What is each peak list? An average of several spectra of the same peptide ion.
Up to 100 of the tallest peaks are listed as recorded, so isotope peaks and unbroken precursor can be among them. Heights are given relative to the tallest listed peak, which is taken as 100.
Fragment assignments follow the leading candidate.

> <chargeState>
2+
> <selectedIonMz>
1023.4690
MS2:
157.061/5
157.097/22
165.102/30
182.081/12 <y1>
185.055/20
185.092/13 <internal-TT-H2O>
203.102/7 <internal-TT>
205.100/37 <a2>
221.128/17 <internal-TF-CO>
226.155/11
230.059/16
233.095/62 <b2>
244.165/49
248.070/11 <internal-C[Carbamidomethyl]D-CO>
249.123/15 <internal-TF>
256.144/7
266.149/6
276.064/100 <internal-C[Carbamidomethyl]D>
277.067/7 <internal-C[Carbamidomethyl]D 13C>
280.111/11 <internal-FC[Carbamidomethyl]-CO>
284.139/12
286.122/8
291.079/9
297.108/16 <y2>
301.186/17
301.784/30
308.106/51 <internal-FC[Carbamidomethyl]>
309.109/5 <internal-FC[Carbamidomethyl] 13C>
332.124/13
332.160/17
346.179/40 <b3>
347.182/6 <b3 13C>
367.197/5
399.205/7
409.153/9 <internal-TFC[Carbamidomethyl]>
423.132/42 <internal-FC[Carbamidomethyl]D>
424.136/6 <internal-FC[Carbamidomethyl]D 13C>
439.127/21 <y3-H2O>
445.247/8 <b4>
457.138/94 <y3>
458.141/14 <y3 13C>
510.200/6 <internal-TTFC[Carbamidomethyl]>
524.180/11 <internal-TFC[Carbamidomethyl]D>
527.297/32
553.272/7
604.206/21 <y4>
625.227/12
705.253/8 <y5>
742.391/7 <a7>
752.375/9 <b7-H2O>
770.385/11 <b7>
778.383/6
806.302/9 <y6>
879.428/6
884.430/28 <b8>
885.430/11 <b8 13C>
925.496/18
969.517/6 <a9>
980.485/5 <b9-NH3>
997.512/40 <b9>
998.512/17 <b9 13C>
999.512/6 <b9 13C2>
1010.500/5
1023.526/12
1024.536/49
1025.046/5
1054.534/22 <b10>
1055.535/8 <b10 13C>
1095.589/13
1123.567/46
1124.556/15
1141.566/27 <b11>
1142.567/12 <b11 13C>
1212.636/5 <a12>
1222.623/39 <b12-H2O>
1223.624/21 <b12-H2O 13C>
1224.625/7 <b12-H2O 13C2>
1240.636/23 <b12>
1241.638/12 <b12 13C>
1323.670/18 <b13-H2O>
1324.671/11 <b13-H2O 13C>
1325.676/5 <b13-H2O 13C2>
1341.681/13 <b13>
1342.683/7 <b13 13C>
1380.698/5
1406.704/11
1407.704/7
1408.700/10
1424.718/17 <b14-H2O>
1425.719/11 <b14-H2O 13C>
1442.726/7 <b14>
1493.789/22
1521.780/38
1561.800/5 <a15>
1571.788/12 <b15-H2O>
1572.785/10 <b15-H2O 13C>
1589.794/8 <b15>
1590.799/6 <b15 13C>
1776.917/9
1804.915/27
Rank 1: TMLVSTHNLGSVTTFC[Carbamidomethyl]DY [secure]
Modifications: carbamidomethylation on C16 | Chemical formula: C88H136N22O30S2 | Monoisotopic mass: 2044.9234 Da

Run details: Species: Escherichia coli. How were the ions fragmented? By HCD.